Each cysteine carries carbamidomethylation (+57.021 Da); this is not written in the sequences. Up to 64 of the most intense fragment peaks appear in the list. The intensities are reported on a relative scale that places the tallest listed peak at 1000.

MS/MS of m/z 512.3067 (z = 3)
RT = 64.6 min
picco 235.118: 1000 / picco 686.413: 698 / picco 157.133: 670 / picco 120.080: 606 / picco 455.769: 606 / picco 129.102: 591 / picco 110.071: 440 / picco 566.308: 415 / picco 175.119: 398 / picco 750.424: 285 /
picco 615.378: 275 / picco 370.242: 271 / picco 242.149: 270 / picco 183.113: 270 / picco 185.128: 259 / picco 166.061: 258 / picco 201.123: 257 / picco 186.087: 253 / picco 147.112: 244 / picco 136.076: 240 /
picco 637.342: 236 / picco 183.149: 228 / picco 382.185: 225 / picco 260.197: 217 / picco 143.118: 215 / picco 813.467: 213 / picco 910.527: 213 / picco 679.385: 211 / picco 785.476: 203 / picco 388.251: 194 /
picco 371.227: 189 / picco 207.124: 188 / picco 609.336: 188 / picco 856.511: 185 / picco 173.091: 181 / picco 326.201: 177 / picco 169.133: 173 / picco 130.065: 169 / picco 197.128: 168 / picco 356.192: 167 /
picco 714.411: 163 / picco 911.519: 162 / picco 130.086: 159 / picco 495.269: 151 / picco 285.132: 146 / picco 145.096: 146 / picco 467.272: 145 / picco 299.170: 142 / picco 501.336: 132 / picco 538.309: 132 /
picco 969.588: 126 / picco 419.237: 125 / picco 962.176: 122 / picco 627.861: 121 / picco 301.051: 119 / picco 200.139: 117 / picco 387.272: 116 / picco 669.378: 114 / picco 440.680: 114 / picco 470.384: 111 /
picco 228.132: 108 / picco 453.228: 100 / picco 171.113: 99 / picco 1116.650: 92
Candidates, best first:
- LAPHFIAVANIQLK | 0.99
Formula: C73H119N19O17
Bond coverage: 11 of 13
Protein match: Glycine--tRNA ligase beta subunit (glyS, A0A0K2GG37)
Residues: 328-341
Protein's organism: Nitrospira moscoviensis
Measured neutral mass: 1533.898 Da
Interpreted peaks: 147.112 -> y1 | 260.197 -> y2 | 388.251 -> y3 | 501.336 -> y4 | 615.378 -> y5 | 686.413 -> y6 | 785.476 -> y7 | 856.511 -> y8 | 969.588 -> y9 | 1116.650 -> y10 | 185.128 -> b2 | 419.237 -> b4 | 566.308 -> b5 | 679.385 -> b6 | 750.424 -> b7 | 129.102 -> y1-18 | 130.086 -> y1-17 | 370.242 -> y3-18 | 371.227 -> y3-17 | 669.378 -> y6-17 | 157.133 -> a2 | 538.309 -> a5 | 242.149 -> AVA internal | 299.170 -> ANI internal | 356.192 -> NIQ internal | 382.185 -> PHF internal | 495.269 -> PHFI internal | 110.071 -> imm H | 120.080 -> imm F

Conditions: Species of origin: Nitrospira moscoviensis. Recorded for this sample: run type: fraction series; strain: M-1; genome: NZ_CP011801.1; material: cells; medium: NOB mineral salts medium with nitrite; setting: membrane bioreactor, steady state; extract: soluble protein fraction, high pH reversed-phase fractionated; fraction: high pH fraction 8. The protease here was trypsin. Instrument of acquisition: Q Exactive.